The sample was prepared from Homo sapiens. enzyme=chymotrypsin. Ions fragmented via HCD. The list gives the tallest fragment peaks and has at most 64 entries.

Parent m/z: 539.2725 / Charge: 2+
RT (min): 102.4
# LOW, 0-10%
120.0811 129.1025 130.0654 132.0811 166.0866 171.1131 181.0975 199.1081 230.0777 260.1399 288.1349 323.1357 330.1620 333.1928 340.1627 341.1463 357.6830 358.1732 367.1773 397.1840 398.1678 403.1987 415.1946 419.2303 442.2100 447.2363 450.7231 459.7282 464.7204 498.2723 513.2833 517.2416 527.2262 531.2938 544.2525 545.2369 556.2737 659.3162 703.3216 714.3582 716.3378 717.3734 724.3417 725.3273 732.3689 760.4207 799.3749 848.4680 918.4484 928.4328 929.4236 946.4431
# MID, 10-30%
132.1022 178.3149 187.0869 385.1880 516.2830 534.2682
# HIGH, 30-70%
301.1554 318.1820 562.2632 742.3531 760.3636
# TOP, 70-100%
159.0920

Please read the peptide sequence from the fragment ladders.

The precursor ion at m/z 539.2725 carries charge 2+, so its neutral mass is 1076.530 Da.

The y-ion series, read from the C-terminus, with a start of 19.018 (water plus a proton):
y1 132.1022: +113.0844 = L/I
y2 318.1820: +186.0798 = W
y3 419.2303: +101.0483 = T
y4 516.2830: +97.0527 = P
y ion 848.4680: +332.1850 = an unresolved gap
MH+ minus the last y ion: 229.07 = maybe D + N; order not shown

b series from the N-terminal end, starting value H+ (1.007):
b2 230.0777: +229.0704 = maybe D + N; order not shown
b3 358.1732: +128.0955 = K
b4 415.1946: +57.0214 = G
b5 562.2632: +147.0686 = F
b6 659.3162: +97.0530 = P
b7 760.3636: +101.0474 = T
b8 946.4431: +186.0795 = W
Last b -> MH+ - H2O (whole peptide): 113.08 = L/I

Putting the steps together: <gap 229.0704>KGFPTWL. This is not a full sequence. L is written for L/I.

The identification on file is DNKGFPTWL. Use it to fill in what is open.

The gap of 229.0704 is DN, calculated 229.070.
The peptide's calculated mass is 1076.529 Da.

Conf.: 99%
Peaks accounted for: 120.0811 = imm. F, 132.1022 = y1, 159.0920 = imm. W, 171.1131 = internal-PT-CO, 181.0975 = internal-PT-H2O, 199.1081 = internal-PT, 230.0777 = b2, 260.1399 = internal-TW-CO, 288.1349 = internal-TW, 318.1820 = y2, 330.1620 = b6++, 333.1928 = internal-KGF, 340.1627 = b3-H2O, 341.1463 = b3-NH3, 358.1732 = b3, 367.1773 = internal-PTW-H2O, 385.1880 = internal-PTW, 397.1840 = b4-H2O, 398.1678 = b4-NH3, 403.1987 = internal-GFPT, 415.1946 = b4, 419.2303 = y3, 447.2363 = internal-NKGF, 464.7204 = b8-H2O++, 498.2723 = y4-H2O, 516.2830 = y4, 534.2682 = a5, 544.2525 = b5-H2O, 545.2369 = b5-NH3, 562.2632 = b5, 659.3162 = b6, 732.3689 = a7, 742.3531 = b7-H2O, 760.3636 = b7, 848.4680 = y7, 918.4484 = a8, 928.4328 = b8-H2O, 929.4236 = b8-NH3, 946.4431 = b8